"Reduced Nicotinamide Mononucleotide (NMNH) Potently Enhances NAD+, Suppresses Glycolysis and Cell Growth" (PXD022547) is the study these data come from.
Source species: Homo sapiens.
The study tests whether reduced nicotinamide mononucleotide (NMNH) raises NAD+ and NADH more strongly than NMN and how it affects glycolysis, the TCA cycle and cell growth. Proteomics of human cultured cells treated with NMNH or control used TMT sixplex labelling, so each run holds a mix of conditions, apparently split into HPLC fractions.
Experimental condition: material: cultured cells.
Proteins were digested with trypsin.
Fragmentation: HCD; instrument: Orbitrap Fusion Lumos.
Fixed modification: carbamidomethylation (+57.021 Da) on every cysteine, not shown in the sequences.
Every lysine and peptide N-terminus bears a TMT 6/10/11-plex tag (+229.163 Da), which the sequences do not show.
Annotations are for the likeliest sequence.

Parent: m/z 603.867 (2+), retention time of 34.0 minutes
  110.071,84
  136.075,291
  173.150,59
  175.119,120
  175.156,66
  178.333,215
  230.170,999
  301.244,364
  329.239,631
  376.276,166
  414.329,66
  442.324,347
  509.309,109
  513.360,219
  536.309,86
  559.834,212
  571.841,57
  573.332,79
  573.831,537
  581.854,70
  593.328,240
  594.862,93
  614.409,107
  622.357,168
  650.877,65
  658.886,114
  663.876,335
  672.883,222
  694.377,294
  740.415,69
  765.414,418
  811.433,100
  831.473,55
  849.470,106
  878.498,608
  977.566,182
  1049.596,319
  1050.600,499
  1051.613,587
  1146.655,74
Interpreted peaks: 376.276 [y(1)+], 536.309 [y(2)+], 593.328 [y(3)+], 694.377 [y(4)+], 765.414 [y(5)+], 878.498 [y(6)+], 329.239 [b(1)+], 442.324 [b(2)+], 513.360 [b(3)+], 614.409 [b(4)+], 301.244 [a(1)+], 414.329 [a(2)+], 594.862 [precursor-H2O++], 230.170 [intact tag]
Match: VIATGCK
Assignment confidence: 99%
Could also be: none close
Molecular formula: C47[13C]8H97N11[15N]2O14S | Calculated monoisotopic mass: 1205.7208 Da | Intensity explained: 49% | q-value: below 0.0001 | Protein's organism: Homo sapiens | Neutral mass: 1205.719 Da | Residues the ladder does not order: none